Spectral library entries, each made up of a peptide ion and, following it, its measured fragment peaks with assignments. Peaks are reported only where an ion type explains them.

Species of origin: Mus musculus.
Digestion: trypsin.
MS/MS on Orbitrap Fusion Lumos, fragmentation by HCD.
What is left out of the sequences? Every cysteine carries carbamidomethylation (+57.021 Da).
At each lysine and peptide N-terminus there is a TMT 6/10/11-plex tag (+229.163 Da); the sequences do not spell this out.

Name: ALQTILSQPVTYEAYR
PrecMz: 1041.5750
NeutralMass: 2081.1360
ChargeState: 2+
ms2:
- [1781.941, 3997, "y15"]
- [1668.857, 4993, "y14"]
- [1651.832, 1756, "y14-NH3"]
- [1650.848, 1102, "y14-H2O"]
- [1540.798, 6758, "y13"]
- [1439.750, 4713, "y12"]
- [1326.667, 8529, "y11"]
- [1213.584, 8824, "y10"]
- [1126.552, 2519, "y9"]
- [1109.526, 1321, "y9-NH3"]
- [1084.655, 4174, "b8"]
- [1066.644, 3388, "b8-H2O"]
- [1033.062, 1428, "precursor-NH3++"]
- [1032.568, 1034, "precursor-H2O++"]
- [998.493, 8192, "y8"]
- [981.466, 1158, "y8-NH3"]
- [956.597, 2986, "b7"]
- [938.586, 1792, "b7-H2O"]
- [869.565, 5945, "b6"]
- [802.372, 1622, "y6"]
- [756.481, 7264, "b5"]
- [738.472, 1730, "b5-H2O"]
- [728.487, 2363, "a5"]
- [701.324, 1593, "y5"]
- [661.318, 1089, "internal PVTYEA"]
- [643.397, 9638, "b4"]
- [625.387, 1830, "b4-H2O"]
- [615.402, 2030, "a4"]
- [590.282, 1154, "internal PVTYE"]
- [542.350, 8879, "b3"]
- [538.261, 1084, "y4"]
- [514.355, 2072, "a3"]
- [414.291, 6626, "b2"]
- [409.219, 3316, "y3"]
- [394.161, 820, "internal TYE"]
- [386.296, 2453, "a2"]
- [325.187, 965, "internal QPV"]
- [321.156, 1139, "y2-NH3"]
- [301.207, 9746, "b1"]
- [298.176, 1466, "internal PVT"]
- [280.165, 1662, "internal PVT-H2O"]
- [273.212, 4346, "a1"]
- [230.170, 9999, "whole tag"]
- [197.128, 890, "internal PV"]
- [175.119, 3593, "y1"]
- [169.133, 787, "internal PV-CO"]
- [136.075, 1173, "Y immonium"]
Estimated probability: 99%

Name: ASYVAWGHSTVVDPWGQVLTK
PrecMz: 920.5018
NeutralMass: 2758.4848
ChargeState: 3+
ms2:
- [1603.811, 648, "b13 isotope"]
- [1602.810, 573, "b13"]
- [1372.785, 584, "y10 isotope"]
- [1371.782, 501, "y10"]
- [1272.714, 1110, "y9"]
- [1157.686, 5834, "y8"]
- [1140.668, 551, "y8-NH3"]
- [1139.676, 442, "y8-H2O"]
- [1101.566, 674, "b8"]
- [1073.572, 489, "a8"]
- [1060.634, 1019, "y7"]
- [964.508, 9999, "b7"]
- [907.487, 3357, "b6"]
- [879.492, 1479, "a6"]
- [874.555, 4074, "y6"]
- [857.530, 383, "y6-NH3"]
- [817.534, 873, "y5"]
- [802.410, 1424, "b13++ isotope"]
- [801.909, 818, "b13++"]
- [792.904, 455, "b13-H2O++"]
- [721.408, 8110, "b5"]
- [694.861, 439, "b11++"]
- [693.414, 464, "a5"]
- [689.476, 2529, "y4"]
- [686.358, 996, "b11-H2O++ isotope"]
- [685.856, 741, "b11-H2O++"]
- [681.368, 615, "internal PWGQVL"]
- [650.371, 4802, "b4"]
- [645.328, 1091, "b10++"]
- [636.322, 3877, "b10-H2O++"]
- [622.376, 821, "a4"]
- [594.804, 2169, "b9++"]
- [590.407, 4785, "y3"]
- [585.798, 1992, "b9-H2O++"]
- [568.288, 550, "internal PWGQV"]
- [551.301, 1803, "b3"]
- [551.290, 1766, "b8++"]
- [523.308, 882, "a3"]
- [477.323, 3942, "y2"]
- [469.219, 1157, "internal PWGQ"]
- [388.240, 1036, "b2"]
- [376.276, 2646, "y1"]
- [341.161, 551, "internal PWG"]
- [301.207, 690, "b1"]
- [284.139, 959, "internal PW"]
- [256.144, 1006, "internal PW-CO"]
- [230.170, 2734, "whole tag"]
- [225.098, 466, "internal HS"]
- [207.088, 397, "internal HS-H2O"]
- [195.088, 734, "internal GH"]
- [167.093, 807, "internal GH-CO"]
- [159.092, 1545, "W immonium"]
Estimated probability: 99%

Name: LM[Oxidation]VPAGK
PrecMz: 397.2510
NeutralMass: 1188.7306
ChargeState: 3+
ms2:
- [601.387, 2588, "y4"]
- [589.358, 1442, "b3"]
- [561.363, 1688, "a3"]
- [525.360, 638, "b3-CH4SO"]
- [504.334, 5488, "y3"]
- [490.290, 7372, "b2"]
- [433.297, 4873, "y2"]
- [426.291, 3628, "b2-CH4SO"]
- [376.276, 1075, "y1"]
- [343.254, 9999, "b1"]
- [315.259, 1721, "a1"]
- [301.197, 217, "y4++"]
- [230.170, 3259, "whole tag"]
- [169.097, 310, "internal PA"]
- [141.102, 759, "internal PA-CO"]
Estimated probability: 99%

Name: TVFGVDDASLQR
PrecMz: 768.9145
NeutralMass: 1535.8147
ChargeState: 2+
ms2:
- [1206.613, 1806, "y11"]
- [1121.568, 1774, "b9"]
- [1107.544, 3177, "y10"]
- [1103.560, 1720, "b9-H2O"]
- [1034.537, 1020, "b8"]
- [963.499, 3042, "b7"]
- [960.475, 2308, "y9"]
- [848.472, 2316, "b6"]
- [733.445, 852, "b5"]
- [689.359, 3647, "y6"]
- [634.377, 2247, "b4"]
- [577.356, 1393, "b3"]
- [574.331, 7282, "y5"]
- [430.287, 3101, "b2"]
- [402.292, 902, "a2"]
- [331.218, 4939, "b1"]
- [303.223, 1154, "a1"]
- [230.170, 9999, "whole tag"]
- [175.119, 3344, "y1"]
- [120.081, 997, "F immonium"]
Estimated probability: 99%